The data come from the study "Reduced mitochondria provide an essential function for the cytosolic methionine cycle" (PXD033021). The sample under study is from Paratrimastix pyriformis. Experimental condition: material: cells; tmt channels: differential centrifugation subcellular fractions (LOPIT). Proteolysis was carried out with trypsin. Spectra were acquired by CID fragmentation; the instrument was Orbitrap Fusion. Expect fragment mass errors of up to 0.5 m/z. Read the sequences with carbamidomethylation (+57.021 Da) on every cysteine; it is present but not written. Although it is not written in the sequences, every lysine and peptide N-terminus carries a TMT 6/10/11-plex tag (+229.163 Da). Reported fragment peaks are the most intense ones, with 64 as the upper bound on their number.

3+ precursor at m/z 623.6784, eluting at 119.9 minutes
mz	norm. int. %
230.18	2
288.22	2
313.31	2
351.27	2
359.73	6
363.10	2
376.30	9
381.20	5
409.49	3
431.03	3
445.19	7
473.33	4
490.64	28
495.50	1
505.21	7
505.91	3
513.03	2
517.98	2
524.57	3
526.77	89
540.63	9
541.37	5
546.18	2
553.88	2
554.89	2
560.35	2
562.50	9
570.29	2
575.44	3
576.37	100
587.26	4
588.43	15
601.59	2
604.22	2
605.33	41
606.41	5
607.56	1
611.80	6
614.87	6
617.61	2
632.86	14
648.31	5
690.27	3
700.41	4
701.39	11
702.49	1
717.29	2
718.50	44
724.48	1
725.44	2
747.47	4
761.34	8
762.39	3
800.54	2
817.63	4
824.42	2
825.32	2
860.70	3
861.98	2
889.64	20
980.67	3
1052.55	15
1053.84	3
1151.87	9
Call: MTEGIQYVIDNK, near certain, 99%
PTMs: only the fixed ones | Precursor error: +0.8 ppm | Cleavages seen: 7 of 11 | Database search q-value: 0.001 | From protein: Cysteine proteinase 3 (PAPYR_4422, A0ABQ8UKC4) | Organism: Paratrimastix pyriformis
Annotated peaks: 359.73 y4++ | 376.30 y1 | 409.49 y5++ | 473.33 y2-NH3 | 490.64 y6++ or y2 | 517.98 b7-H2O++ | 526.77 b7++ | 576.37 b8++ | 588.43 y3-NH3 | 605.33 y3 | 606.41 y3 13C | 632.86 b9++ | 648.31 b4 | 700.41 y4-H2O | 701.39 y4-NH3 | 702.49 y4-NH3 13C | 718.50 y4 | 747.47 b11++ | 761.34 b5 | 762.39 b5 13C | 817.63 y5 | 889.64 b6 | 980.67 y6 | 1052.55 b7 | 1151.87 b8